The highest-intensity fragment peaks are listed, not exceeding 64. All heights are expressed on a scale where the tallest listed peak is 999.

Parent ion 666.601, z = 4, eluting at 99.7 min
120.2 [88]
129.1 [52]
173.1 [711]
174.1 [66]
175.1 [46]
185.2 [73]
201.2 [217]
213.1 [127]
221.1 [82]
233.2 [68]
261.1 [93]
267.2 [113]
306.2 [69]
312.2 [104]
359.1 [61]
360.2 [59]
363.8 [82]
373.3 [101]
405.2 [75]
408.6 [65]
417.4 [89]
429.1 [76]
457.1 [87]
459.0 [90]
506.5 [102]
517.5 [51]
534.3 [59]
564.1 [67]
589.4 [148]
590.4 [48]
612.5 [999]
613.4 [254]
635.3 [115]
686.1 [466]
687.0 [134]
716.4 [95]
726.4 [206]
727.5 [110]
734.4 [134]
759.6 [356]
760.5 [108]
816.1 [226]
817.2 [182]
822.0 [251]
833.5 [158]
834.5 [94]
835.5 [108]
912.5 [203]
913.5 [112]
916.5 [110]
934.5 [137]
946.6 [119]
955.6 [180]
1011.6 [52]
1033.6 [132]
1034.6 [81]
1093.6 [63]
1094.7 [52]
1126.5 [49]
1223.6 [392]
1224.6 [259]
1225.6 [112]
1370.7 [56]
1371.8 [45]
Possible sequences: {"TVPAHVETVVLFFPDVWHCLPTR": 0.99}
PTMs: none | Elemental formula: C126H187N31O31S | Calculated mass: 2662.3730 Da | Share of listed intensity explained: 67% | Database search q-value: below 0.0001 | Measured neutral mass: 2662.375 Da | Residues the ladder does not order: T1-V2, P3-A4, H5-E7, C19-L20, P21-R23
Labelled peaks: immonium F = 120.2, a2 = 173.1, b4++ = 185.2, b2 = 201.2, y6++ = 363.8, y3 = 373.3, y7++ = 457.1, y8++ or b5 = 506.5, b10++ = 517.5, y5 = 589.4, y5 M+1 = 590.4, y10++ = 612.5, y11++ = 686.1, b7-H2O = 716.4, y6 = 726.4, y6 M+1 = 727.5, b7 = 734.4, y12++ = 759.6, y13++ = 816.1, y21+++ = 822.0, b8 = 835.5, y7 = 912.5, y7 M+1 = 913.5, b9-H2O = 916.5, b9 = 934.5, y8 = 1011.6, b10 = 1033.6, b10 M+1 = 1034.6, y9 = 1126.5, y10 = 1223.6, y10 M+1 = 1224.6, y11 = 1370.7, y11 M+1 = 1371.8

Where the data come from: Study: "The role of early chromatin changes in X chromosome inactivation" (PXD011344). This one is from Mus musculus. Sample details: strain: TX1072 female embryonic stem cell line or derived clone; material: embryonic stem cell nuclear extract; extract: anti-FLAG immunoprecipitation, on-bead digest. Digestion protease: trypsin. Acquisition details: instrument Orbitrap Fusion, fragmentation HCD. Fragments were measured at unit resolution, so match them within 0.5 m/z.